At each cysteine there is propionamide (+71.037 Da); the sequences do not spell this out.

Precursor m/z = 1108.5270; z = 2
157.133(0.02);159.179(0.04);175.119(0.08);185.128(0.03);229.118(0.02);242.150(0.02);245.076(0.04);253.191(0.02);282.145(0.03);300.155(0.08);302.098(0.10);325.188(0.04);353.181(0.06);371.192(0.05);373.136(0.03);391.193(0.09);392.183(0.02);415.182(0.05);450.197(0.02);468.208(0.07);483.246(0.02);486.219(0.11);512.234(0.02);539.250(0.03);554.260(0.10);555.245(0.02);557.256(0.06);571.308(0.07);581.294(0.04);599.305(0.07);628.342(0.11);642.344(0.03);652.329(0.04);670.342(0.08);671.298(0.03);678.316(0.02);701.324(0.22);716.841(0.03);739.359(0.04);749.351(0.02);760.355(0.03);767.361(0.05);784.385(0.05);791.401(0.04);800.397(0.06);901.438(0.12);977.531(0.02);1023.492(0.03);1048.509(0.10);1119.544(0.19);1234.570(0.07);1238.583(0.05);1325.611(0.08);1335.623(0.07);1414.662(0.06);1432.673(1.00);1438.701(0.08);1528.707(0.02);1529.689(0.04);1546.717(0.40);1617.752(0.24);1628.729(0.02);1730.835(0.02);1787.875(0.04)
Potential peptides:
#1 ALDEGLANPTDAFTVFYSER, probability 99%
Formula: C99H146N24O34 | Share of listed intensity explained: 81% | Cleavages seen: 17 of 19 | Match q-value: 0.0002 | Species: Bos taurus | Precursor neutral mass: 2215.039 Da | Cleavage: one end was not made by the enzyme | Order taken from the database: A1-L2, S18-E19
Fragment matches: 157.133 a2, 175.119 y1, 185.128 b2, 229.118 internal LD, 242.150 internal GLA, 245.076 internal DE, 282.145 b3-H2O, 300.155 b3, 302.098 internal DEG, 371.192 internal EGLA, 391.193 y3, 415.182 internal LDEG, 468.208 b5-H2O, 486.219 b5, 554.260 y4, 571.308 a6, 581.294 b6-H2O, 599.305 b6, 642.344 a7, 652.329 b7-H2O, 670.342 b7, 701.324 y5, 716.841 y12^2, 767.361 b8-NH3, 784.385 b8, 800.397 y6, 901.438 y7, 1048.509 y8, 1119.544 y9, 1234.570 y10, 1335.623 y11, 1414.662 y12-H2O, 1432.673 y12, 1528.707 y13-H2O, 1529.689 y13-NH3, 1546.717 y13, 1617.752 y14, 1730.835 y15, 1787.875 y16

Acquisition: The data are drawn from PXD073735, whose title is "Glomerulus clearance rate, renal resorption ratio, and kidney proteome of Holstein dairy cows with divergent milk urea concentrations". Species: Bos taurus. The sample: strain: German Holstein; material: kidney cortex and medulla; medium: total mixed ration, 15% crude protein. Proteolysis: trypsin. Spectrometer: Q Exactive HF.